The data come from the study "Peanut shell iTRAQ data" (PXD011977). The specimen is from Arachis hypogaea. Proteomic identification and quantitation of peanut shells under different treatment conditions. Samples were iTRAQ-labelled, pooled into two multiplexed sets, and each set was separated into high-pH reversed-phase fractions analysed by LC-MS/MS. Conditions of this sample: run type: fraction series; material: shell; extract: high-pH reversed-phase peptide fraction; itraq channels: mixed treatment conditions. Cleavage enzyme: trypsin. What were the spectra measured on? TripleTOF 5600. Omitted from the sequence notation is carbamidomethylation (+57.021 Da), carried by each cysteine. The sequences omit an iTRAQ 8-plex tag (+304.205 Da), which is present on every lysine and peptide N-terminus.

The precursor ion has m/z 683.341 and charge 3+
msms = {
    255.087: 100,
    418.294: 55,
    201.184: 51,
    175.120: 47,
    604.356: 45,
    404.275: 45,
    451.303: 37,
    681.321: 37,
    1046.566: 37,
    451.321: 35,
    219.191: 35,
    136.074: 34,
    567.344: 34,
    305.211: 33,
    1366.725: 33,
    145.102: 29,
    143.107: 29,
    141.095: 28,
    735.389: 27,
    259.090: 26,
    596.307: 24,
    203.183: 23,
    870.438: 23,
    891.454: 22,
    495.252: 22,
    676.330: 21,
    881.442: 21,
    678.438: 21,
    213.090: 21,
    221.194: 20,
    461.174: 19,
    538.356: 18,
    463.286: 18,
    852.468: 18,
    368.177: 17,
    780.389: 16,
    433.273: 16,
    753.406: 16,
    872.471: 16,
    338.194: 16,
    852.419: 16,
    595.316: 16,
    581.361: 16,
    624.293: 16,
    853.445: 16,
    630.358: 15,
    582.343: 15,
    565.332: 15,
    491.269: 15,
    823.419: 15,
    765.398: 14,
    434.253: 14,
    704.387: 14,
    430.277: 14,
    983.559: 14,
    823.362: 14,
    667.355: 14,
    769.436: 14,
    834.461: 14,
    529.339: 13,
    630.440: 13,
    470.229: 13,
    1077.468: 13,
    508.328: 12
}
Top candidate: VYESSLLEFSADEVR
Confidence in the match: very high, 99%
Modified residues: only the fixed ones; Elemental formula: C84[13C]7H142N21[15N]O31; Calculated mass: 2047.0417 Da; Bonds covered: 7 of 14; Stretches of unproven order: E3-S5, L7-E8, S10-V14
Labelled peaks:
imm. Y: 136.074
y1: 175.120
whole tag: 305.211
b1: 404.275
b2: 567.344
y11-H2O++: 624.293
y6: 676.330
b4-H2O: 765.398
y7: 823.419
b5-H2O: 852.419
b5: 870.438
b6: 983.559